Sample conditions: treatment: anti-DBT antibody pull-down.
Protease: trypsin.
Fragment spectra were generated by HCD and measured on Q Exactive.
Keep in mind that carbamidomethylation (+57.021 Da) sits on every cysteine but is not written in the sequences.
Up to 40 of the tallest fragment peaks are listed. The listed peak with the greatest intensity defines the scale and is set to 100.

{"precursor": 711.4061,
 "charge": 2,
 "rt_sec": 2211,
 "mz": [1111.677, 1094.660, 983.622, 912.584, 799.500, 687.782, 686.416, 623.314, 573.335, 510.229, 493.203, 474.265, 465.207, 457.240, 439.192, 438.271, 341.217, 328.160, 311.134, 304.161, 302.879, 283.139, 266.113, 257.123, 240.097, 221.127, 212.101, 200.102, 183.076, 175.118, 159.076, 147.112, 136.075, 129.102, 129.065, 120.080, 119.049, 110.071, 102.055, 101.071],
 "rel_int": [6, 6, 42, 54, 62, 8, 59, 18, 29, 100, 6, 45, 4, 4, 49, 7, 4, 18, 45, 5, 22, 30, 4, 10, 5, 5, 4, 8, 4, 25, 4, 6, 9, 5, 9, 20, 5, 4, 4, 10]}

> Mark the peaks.
175.118 y1, 304.161 y2, 474.265 y4, 573.335 y5, 686.416 y6, 799.500 y7, 912.584 y8, 983.622 y9, 1111.677 y10, 183.076 b2, 240.097 b3, 311.134 b4, 439.192 b5, 510.229 b6, 623.314 b7, 457.240 y4-NH3, 1094.660 y10-NH3, 493.203 b6-NH3, 212.101 a3, 283.139 a4, 129.065 internal AG, 200.102 internal AQ, 257.123 internal GAQ, 328.160 internal AGAQ, 101.071 Imm-Q, 102.055 Imm-E

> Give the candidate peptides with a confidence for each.
(pyro)-QAGAQALILVGLER
Certainty: near certain

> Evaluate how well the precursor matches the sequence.
The expected m/z is 711.4092, making the error -4.3 ppm.

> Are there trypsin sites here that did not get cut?
It has none.

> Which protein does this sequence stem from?
Collagen alpha-3(VI) chain (Col6a3, E9PWQ3), residues 1968 to 1981.

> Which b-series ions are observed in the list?
b2, b3, b4, b5, b6 and b7.